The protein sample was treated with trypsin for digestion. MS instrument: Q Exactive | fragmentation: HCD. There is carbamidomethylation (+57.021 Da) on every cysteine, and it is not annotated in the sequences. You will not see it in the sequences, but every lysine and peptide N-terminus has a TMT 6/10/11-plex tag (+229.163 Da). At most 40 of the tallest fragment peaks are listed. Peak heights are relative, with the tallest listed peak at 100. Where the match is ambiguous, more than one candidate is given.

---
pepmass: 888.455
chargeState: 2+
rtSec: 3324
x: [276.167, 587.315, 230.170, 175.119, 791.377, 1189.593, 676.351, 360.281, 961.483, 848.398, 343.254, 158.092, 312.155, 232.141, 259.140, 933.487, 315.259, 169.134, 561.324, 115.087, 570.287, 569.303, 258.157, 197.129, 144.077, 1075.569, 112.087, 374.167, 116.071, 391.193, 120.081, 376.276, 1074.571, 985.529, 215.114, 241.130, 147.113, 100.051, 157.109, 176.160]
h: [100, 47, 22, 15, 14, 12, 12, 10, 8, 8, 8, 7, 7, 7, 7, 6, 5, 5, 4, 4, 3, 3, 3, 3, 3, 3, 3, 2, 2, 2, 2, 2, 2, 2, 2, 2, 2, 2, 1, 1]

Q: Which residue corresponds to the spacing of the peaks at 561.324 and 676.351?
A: Difference 115.027, in line with aspartate (D) (residue mass 115.027).

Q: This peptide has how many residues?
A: Its length is 13 residues.

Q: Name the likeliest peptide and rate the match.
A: LW(diox)DDGIIDPVDTR
Probability: 90%

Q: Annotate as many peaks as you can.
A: Imm-R-NH3 112.087, y1-H2O 157.109, y1-NH3 158.092, internal-PV-CO 169.134, y1 175.119, internal-PV 197.129, intact tag 230.170, y2-H2O 258.157, y2-NH3 259.140, y2 276.167, internal-DPV 312.155, a1 315.259, b1 343.254, y3-NH3 374.167, y3 391.193, b2 561.324, y5-H2O 569.303, y5-NH3 570.287, y5 587.315, b3 676.351, b4 791.377, b5 848.398, a6 933.487, b6 961.483, y9 985.529, b7 1074.571, b8 1189.593